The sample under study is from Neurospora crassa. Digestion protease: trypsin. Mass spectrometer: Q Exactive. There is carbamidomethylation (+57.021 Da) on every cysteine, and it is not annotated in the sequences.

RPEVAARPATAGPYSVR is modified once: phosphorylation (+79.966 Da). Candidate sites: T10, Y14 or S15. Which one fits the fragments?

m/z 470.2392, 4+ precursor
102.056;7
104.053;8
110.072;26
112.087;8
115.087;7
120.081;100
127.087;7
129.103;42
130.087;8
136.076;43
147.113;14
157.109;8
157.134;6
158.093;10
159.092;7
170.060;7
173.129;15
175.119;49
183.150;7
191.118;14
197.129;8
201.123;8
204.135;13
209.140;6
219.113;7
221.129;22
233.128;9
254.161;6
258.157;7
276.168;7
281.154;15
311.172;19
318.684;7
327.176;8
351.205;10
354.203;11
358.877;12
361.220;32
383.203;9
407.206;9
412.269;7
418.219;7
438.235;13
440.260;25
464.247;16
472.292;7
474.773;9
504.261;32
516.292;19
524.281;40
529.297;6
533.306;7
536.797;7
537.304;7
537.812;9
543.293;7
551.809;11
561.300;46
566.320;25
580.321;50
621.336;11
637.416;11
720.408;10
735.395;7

Agreement with y5++ at 311.172, y4 at 524.281 and y5 at 621.336 is found for T10 but not for Y14. Ion(s) y5++ at 311.172, y3 at 361.220 and y4 at 524.281: match for T10, no match for S15. The peptide is RPEVAARPAT(ph)AGPYSVR; the site is T10.

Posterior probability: 0.99
Peak labels: imm E at 102.056; imm R-NH3 at 112.087; imm Y at 136.076; y1-H2O at 157.109; y1-NH3 at 158.093; y1 at 175.119; b4-NH3++ at 233.128; b2 at 254.161; y5++ at 311.172; y3 at 361.220; b3 at 383.203; b9++ at 474.773; b10-H3PO4++ at 516.292; y4 at 524.281; b11-H3PO4++ at 551.809; b12-H3PO4++ at 580.321; y5 at 621.336